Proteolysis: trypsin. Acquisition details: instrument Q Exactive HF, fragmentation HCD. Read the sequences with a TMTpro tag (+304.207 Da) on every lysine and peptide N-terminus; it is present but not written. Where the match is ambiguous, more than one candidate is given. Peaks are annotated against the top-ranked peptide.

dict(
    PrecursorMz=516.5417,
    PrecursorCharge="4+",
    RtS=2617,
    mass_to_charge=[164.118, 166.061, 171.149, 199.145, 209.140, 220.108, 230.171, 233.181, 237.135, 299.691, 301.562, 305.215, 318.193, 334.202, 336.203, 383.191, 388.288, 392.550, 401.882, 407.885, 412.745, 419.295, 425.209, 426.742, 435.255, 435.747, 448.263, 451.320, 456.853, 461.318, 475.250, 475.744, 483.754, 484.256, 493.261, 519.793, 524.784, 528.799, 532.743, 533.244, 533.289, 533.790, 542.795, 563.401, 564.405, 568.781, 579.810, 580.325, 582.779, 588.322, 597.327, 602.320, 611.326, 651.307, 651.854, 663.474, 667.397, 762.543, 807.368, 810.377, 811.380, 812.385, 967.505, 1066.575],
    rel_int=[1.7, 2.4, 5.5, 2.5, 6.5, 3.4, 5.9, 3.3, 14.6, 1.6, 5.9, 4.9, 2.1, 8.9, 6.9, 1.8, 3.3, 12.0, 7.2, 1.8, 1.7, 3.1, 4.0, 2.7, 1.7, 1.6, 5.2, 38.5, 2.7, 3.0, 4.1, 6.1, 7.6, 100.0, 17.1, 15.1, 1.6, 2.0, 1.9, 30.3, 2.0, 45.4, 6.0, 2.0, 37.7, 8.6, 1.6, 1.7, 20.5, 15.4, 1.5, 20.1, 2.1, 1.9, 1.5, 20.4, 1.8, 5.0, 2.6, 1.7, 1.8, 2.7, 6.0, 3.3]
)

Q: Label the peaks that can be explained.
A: 451.320: y1 +K, 564.405: y2 +L, 663.474: y3 +V, 762.543: y4 +V, 461.318: b1 +R, 299.691: b2^2 +H, 383.191: b3^2 +S(ph), 533.244: b6^2 +GQD, 582.779: b7^2 +V, 651.307: b8^2 +H, 667.397: b3-H3PO4, 334.202: b3-H3PO4^2, 426.742: b5-H3PO4^2, 967.505: b6-H3PO4, 484.256: b6-H3PO4^2, 1066.575: b7-H3PO4, 533.790: b7-H3PO4^2, 602.320: b8-H3PO4^2, 651.854: b9-H3PO4^2, 171.149: int(VV-CO), 199.145: int(VV), 209.140: int(VH-CO), 237.135: int(VH), 336.203: int(VHV), 305.215: whole tag

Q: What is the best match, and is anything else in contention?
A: RHS(ph)GQDVHVVLK
Conf.: 99%

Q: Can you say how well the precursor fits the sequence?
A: By calculation the m/z is 516.5406, which means an error of +2.1 ppm.